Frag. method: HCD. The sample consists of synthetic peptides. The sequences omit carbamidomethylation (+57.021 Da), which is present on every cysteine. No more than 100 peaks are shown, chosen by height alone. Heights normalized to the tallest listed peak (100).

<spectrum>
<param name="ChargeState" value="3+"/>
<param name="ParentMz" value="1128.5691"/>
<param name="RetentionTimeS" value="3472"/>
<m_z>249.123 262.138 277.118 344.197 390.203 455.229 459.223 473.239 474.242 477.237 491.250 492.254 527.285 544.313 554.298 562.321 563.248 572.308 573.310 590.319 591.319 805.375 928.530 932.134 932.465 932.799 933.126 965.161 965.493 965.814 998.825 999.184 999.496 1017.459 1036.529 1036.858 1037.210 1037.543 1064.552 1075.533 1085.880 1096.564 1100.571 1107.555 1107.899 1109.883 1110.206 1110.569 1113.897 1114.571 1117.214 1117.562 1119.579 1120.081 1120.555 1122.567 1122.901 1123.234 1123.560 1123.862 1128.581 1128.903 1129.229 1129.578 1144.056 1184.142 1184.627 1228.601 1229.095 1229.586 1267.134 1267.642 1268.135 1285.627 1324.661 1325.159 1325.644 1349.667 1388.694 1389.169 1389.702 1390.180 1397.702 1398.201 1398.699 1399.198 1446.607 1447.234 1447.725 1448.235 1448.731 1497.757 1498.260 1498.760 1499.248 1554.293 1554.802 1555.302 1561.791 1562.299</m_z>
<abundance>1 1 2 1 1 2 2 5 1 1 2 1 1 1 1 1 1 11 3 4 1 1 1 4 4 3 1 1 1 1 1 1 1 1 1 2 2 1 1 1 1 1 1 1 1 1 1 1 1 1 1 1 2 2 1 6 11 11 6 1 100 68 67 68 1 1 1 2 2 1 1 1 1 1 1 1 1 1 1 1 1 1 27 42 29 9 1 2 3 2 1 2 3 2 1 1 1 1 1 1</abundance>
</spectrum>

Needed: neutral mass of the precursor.
The expression (m/z − 1.00728) × 3 evaluates to 3382.685 Da.

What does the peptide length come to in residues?
The peptide has 29 residues.

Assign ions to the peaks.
{"249.123": "a2+", "262.138": "y2+", "277.118": "b2+", "390.203": "b3+", "473.239": "b4-H2O+", "474.242": "b4-H2O+ M+1", "491.250": "b4+", "492.254": "b4+ M+1", "563.248": "y4+", "572.308": "b5-H2O+", "573.310": "b5-H2O+ M+1", "590.319": "b5+", "591.319": "b5+ M+1", "805.375": "y6+", "928.530": "b8+", "1017.459": "y8+", "1036.529": "y27+++", "1036.858": "y27+++ M+1", "1122.567": "precursor-H2O+++", "1122.901": "precursor-H2O+++ M+1", "1123.234": "precursor-H2O+++ M+2", "1123.560": "precursor-H2O+++ M+3", "1128.581": "precursor+++", "1184.142": "b21++", "1228.601": "y21++", "1229.095": "y21++ M+1", "1229.586": "y21++ M+2", "1388.694": "y24-H2O++", "1389.169": "y24-NH3++", "1397.702": "y24++", "1398.201": "y24++ M+1", "1398.699": "y24++ M+2", "1399.198": "y24++ M+3", "1446.607": "y11+", "1447.234": "y25++", "1447.725": "y25++ M+1", "1448.235": "y25++ M+2", "1448.731": "y25++ M+3", "1497.757": "y26++", "1498.260": "y26++ M+1", "1498.760": "y26++ M+2", "1554.293": "y27++", "1554.802": "y27++ M+1", "1555.302": "y27++ M+2", "1561.791": "b27++", "1562.299": "b27++ M+1"}

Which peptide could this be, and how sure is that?
- EFLTVPQLGIHAFLSGVKWNEPDEIWDDK - 99%